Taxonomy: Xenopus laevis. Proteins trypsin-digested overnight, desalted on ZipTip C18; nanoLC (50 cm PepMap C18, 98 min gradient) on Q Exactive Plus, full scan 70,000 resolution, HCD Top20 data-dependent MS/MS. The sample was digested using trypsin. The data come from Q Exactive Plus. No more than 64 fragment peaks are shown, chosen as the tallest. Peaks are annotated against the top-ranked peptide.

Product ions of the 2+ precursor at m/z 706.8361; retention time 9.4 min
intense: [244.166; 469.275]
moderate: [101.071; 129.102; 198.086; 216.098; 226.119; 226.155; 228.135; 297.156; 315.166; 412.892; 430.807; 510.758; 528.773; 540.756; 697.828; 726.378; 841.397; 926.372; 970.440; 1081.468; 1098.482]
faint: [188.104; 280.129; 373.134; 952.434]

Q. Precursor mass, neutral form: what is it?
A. Neutral mass: 1411.658 Da; formula: (m/z − 1.00728) × 2.

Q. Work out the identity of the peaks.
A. a1 101.071, y1-H2O 129.102, a2 188.104, b2-H2O 198.086, b2 216.098, internal QP 226.119, y2-H2O 226.155, internal VQ 228.135, y2 244.166, b3-H2O 297.156, b3 315.166, internal QED 373.134, y4 469.275, y9-H2O^2+ 540.756, precursor-H2O^2+ 697.828, y6 726.378, y7 841.397, b8-H2O 926.372, y8-H2O 952.434, y8 970.440, y9-NH3 1081.468

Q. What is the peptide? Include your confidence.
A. QSVQEDEQPQPK (almost certain)